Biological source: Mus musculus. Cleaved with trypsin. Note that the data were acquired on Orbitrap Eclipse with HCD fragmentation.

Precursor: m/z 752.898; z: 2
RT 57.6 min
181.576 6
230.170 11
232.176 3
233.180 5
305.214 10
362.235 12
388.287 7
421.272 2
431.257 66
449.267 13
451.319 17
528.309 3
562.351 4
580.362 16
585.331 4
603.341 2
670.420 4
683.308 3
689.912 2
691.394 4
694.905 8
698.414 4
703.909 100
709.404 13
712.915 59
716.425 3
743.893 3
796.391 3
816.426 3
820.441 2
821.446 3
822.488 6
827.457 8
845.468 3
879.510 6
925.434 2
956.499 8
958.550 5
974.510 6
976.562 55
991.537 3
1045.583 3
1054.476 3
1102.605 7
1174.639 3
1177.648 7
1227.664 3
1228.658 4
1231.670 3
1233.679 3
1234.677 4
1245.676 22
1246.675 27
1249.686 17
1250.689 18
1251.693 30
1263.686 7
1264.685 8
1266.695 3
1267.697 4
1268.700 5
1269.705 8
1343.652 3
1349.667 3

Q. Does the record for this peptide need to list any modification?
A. Yes, specifically a TMTpro tag on the N-terminus, phosphorylation on S2 and a TMTpro tag on K8.

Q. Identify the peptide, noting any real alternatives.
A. [TMTpro]-GS[Phospho]PGLEEK[TMTpro] [high, 99%]

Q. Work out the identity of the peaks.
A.
451.319  y1 +K[TMTpro]
580.362  y2 +E
709.404  y3 +E
822.488  y4 +L
879.510  y5 +G
976.562  y6 +P
362.235  b1 +[TMTpro]-G
683.308  b4 +S[Phospho]PG
796.391  b5 +L
925.434  b6 +E
1054.476  b7 +E
562.351  y2-H2O
691.394  y3-H2O
958.550  y6-H2O
1045.583  y7-H3PO4
431.257  b2-H3PO4
528.309  b3-H3PO4
585.331  b4-H3PO4
698.414  b5-H3PO4
827.457  b6-H3PO4
956.499  b7-H3PO4
703.909  parent-H3PO4^2+
743.893  parent-H2O^2+
305.214  whole tag

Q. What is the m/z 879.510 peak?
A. m/z 879.510 is identified as y5, representing the last 5 residues (GLEEK), charge 1+.

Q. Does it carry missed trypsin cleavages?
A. The peptide contains none.

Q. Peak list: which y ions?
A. y1, y2, y3, y4, y5 and y6.

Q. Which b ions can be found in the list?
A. b1, b4, b5, b6 and b7.